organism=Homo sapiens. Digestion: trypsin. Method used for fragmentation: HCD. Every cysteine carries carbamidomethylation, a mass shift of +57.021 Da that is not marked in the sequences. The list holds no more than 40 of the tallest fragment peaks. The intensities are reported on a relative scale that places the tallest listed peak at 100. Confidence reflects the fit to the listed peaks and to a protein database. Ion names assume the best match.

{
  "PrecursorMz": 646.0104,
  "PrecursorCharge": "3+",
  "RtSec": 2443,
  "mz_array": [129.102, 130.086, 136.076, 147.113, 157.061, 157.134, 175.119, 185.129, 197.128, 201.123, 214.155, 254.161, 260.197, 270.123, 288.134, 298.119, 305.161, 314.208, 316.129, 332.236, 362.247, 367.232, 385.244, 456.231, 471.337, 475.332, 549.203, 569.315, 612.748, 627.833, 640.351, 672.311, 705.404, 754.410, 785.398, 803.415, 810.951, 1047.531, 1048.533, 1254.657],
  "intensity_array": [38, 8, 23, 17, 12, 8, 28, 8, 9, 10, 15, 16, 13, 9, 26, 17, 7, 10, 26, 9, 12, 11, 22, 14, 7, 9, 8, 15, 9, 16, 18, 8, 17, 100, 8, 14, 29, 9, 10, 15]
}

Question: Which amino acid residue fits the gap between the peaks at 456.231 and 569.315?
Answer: The residue matching the gap of 113.084 is leucine or isoleucine (L/I), residue mass 113.084.

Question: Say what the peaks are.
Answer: 754.410 -> y13++ | 810.951 -> y14++ | 175.119 -> y1 | 316.129 -> b2 | 288.134 -> a2 | 136.076 -> Y immonium | 640.351 -> y6 | 705.404 -> internal PRPPEK | 298.119 -> b2-H2O | 627.833 -> y11++ | 254.161 -> internal PR | 569.315 -> y5 | 1254.657 -> y11 | 803.415 -> y7 | 456.231 -> y4 | 201.123 -> internal LS | 785.398 -> y7-H2O | 157.134 -> internal AL-CO | 185.129 -> internal AL

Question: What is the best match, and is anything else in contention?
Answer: {"EWIPRPPEKYALSGHR": "confident, 99%"}